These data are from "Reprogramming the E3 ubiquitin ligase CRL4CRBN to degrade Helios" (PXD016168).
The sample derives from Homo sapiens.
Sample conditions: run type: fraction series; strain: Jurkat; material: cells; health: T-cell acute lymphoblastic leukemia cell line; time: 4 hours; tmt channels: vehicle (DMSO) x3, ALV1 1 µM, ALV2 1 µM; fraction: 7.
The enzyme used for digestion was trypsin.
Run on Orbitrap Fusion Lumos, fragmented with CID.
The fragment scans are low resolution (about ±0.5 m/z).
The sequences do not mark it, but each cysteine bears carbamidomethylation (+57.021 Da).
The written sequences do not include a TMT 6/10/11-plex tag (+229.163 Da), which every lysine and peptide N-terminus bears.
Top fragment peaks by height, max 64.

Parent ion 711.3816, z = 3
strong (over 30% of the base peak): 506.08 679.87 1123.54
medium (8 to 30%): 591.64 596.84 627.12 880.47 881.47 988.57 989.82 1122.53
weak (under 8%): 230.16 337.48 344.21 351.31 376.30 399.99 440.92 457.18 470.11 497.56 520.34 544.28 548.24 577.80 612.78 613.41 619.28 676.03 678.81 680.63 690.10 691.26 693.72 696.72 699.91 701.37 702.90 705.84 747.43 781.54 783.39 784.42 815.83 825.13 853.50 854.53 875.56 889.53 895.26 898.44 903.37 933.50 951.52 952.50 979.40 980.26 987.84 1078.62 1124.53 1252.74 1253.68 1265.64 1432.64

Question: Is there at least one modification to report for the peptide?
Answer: The answer is no.

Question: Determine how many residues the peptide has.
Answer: 15 residues long.

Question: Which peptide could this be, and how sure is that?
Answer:
* NKPPDGNAPPNSFYR | 99%

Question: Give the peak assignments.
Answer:
* 783.39 = y6
* 880.47 = y7
* 440.92 = y7^2
* 951.52 = y8
* 1122.53 = y10
* 895.26 = y14^2
* 344.21 = b1
* 701.37 = b2
* 351.31 = b2^2
* 399.99 = b3^2
* 506.08 = b5^2
* 591.64 = b7^2
* 1252.74 = b8
* 627.12 = b8^2
* 933.50 = y8-H2O
* 784.42 = y6 13C